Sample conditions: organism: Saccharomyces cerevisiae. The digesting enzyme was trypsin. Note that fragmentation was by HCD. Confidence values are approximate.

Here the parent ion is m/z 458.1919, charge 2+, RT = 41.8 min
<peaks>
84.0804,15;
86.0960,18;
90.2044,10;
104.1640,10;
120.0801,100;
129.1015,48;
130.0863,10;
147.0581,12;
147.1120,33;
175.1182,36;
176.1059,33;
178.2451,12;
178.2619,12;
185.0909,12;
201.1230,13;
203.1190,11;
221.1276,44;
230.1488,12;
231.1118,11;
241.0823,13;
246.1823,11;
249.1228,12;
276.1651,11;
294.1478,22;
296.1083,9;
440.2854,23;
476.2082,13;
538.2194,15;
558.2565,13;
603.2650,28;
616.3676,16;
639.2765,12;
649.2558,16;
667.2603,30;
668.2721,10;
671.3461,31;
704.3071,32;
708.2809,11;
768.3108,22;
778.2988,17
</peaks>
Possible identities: {"FTEDEM[Oxidation]K": "confident"}
Elemental formula: C38H58N8O16S | Bond coverage: 5 of 6 | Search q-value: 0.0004 | Observed mass: 914.369 Da | Order not shown by the fragments: D4-E5
What each peak is: 84.0804 (Imm-K-NH3); 120.0801 (Imm-F); 129.1015 (y1-H2O+); 130.0863 (y1-NH3+); 147.1120 (y1+); 221.1276 (a2+); 230.1488 (y2-CH4SO+); 231.1118 (b2-H2O+); 249.1228 (b2+); 294.1478 (y2+); 538.2194 (y4+); 603.2650 (y5-CH4SO+); 649.2558 (y5-H2O+); 667.2603 (y5+); 704.3071 (y6-CH4SO+); 768.3108 (y6+)